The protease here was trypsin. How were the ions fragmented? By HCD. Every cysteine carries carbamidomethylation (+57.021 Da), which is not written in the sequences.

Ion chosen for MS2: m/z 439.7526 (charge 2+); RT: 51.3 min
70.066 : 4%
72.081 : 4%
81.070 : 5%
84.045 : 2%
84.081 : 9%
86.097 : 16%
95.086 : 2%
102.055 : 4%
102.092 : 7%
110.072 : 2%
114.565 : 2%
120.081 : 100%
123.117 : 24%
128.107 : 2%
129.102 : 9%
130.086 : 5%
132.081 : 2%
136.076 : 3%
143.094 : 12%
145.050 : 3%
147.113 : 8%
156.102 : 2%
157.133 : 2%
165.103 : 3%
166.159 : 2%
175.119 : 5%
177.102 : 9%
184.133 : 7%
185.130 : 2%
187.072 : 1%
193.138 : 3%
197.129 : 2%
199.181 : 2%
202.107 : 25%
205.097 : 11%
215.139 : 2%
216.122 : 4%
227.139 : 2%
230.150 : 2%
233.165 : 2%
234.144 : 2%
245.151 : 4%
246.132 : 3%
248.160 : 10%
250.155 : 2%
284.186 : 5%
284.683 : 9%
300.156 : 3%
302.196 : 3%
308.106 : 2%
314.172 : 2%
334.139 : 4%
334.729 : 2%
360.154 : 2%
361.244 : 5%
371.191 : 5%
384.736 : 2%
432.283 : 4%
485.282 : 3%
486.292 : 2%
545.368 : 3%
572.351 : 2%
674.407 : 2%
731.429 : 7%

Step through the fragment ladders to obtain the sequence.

Precursor: m/z 439.7526; charge: 2+; neutral mass: 877.491 Da.

Stepping through the y ions from the C-terminus, beginning from water plus a proton (19.018):
y1 147.113: +128.095 = K
y2 248.160: +101.047 = T
y3 361.244: +113.084 = L/I
y4 432.283: +71.039 = A
y5 545.368: +113.085 = L/I
y6 674.407: +129.039 = E
y7 731.429: +57.022 = G
Delta (MH+ - last y): 147.07 = F

b ladder as read from the N-terminus, with a proton (1.007) as the base:
b2 205.097: +204.090 = a gap that may be F + G (this step gives no order)
b3 334.139: +129.042 = E

The peptide that matches is FGELALTK, with a calculated mass of 877.491 Da. The masses do not tell L from I, so that choice is not read from the ladders.

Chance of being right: 99%
Fragment assignments: 147.113 = y1, 248.160 = y2, 361.244 = y3, 432.283 = y4, 545.368 = y5, 674.407 = y6, 731.429 = y7, 205.097 = b2, 334.139 = b3, 129.102 = y1-H2O, 130.086 = y1-NH3, 230.150 = y2-H2O, 177.102 = a2, 157.133 = internal-LA-CO, 185.130 = internal-LA, 187.072 = internal-GE, 197.129 = internal-LT-H2O, 215.139 = internal-LT, 300.156 = internal-GEL, 314.172 = internal-ELA, 371.191 = internal-GELA, 84.045 = E-H2O immonium, 84.081 = K-NH3 immonium, 86.097 = L/I immonium, 102.055 = E immonium, 120.081 = F immonium